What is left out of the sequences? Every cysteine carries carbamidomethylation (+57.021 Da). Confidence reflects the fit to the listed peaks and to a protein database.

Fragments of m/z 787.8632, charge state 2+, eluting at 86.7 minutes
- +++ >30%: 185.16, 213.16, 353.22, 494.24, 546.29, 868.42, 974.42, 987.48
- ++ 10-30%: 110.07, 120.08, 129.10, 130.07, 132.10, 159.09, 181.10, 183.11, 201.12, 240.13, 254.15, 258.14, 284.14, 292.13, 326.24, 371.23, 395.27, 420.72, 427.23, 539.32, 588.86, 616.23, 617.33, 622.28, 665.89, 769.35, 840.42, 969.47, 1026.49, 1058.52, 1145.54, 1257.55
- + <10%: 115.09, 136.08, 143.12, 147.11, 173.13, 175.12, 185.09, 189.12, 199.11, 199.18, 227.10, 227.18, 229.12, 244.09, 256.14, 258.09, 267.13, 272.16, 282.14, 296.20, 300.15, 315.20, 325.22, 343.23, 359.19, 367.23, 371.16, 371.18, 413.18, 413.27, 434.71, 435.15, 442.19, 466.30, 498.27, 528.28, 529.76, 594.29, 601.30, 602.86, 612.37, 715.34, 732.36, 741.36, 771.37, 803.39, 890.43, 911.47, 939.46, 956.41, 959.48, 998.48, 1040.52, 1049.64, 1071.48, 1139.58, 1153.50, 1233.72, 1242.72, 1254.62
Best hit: KTEPCVGSDPWEGL, fairly high
Mods: only the fixed ones
Calculated monoisotopic mass: 1573.7083 Da
Error: +2.3 ppm
Share of listed intensity explained: 9%
Backbone bonds with an ion: 7 of 13
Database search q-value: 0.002
Order not shown by the fragments: K1-E3, P4-V6, G7-D9
Labelled peaks:
974.42,b9
159.09,imm W
1257.55,b11
132.10,y1
715.34,b6
189.12,y2
601.30,y5
359.19,b3
300.15,y3-18
1071.48,b10
956.41,b9-18

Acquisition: Species of origin: Bos taurus. Rod outer segments in LiP buffer, calmodulin titration, 5 min proteinase K or water, boiled, deoxycholate, TCEP/iodoacetamide, trypsin/Lys-C, C18 cleanup; Easy-nLC 1200 C18 120 min gradient, Orbitrap Exploris 480, 41-window DIA; pooled DDA for library. Digestion protease: trypsin. Acquired on Orbitrap Exploris 480 with HCD.